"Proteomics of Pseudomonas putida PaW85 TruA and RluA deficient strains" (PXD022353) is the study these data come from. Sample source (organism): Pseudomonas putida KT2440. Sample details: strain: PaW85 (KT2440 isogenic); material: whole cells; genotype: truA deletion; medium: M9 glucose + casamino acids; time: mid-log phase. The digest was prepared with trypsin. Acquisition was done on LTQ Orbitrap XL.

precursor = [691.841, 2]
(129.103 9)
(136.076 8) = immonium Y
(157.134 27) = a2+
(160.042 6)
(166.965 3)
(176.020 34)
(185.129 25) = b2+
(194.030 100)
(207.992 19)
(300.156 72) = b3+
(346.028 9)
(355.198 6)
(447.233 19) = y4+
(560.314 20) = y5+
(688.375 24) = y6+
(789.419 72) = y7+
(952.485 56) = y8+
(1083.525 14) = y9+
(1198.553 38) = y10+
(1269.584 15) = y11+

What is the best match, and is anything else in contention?
IADMYTQLNASR
Chance of being right: 0.99

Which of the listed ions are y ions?
y4, y5, y6, y7, y8, y9, y10 and y11.